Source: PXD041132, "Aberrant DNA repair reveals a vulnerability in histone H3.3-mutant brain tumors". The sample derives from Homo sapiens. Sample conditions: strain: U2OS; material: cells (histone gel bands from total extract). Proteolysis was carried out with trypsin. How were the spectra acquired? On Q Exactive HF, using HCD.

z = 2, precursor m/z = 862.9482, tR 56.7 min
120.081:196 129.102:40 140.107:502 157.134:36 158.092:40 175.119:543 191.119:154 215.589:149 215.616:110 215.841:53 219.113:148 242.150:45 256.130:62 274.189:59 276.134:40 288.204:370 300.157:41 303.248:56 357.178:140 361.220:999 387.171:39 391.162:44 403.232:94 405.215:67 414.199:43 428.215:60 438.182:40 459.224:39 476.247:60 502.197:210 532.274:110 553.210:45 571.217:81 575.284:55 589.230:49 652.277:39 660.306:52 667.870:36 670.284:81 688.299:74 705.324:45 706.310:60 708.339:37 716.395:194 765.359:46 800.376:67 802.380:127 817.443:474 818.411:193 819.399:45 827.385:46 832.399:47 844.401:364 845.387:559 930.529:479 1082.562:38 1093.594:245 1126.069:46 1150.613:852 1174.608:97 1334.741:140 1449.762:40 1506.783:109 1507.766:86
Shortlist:
#1 FAGDK[Propionyl]GYLTK[Propionyl]EDLR (confidence 0.90)
Calculated mass: 1723.8781 Da
Mass error: +2.2 ppm
Cleavages seen: 12 of 13
From protein: Protein S100-A10 (S100A10, P60903)
Location: 19-32
Taxon: Homo sapiens
Measured neutral mass: 1723.882 Da
Order not shown by the fragments: F1-A2
Peak labels: {"F immonium": 120.081, "y1-NH3": 158.092, "y1": 175.119, "a2": 191.119, "b2": 219.113, "int K[Propionyl]G": 242.150, "b3": 276.134, "y2": 288.204, "int DK[Propionyl]": 300.157, "int GDK[Propionyl]": 357.178, "b4": 391.162, "y3": 403.232, "int K[Propionyl]GY": 405.215, "int GDK[Propionyl]G": 414.199, "int AGDK[Propionyl]": 428.215, "y4": 532.274, "b5": 575.284, "y10 2+": 667.870, "y5": 716.395, "y6": 817.443, "y7": 930.529, "y8": 1093.594, "y9": 1150.613, "y10": 1334.741, "y11": 1449.762, "y12": 1506.783}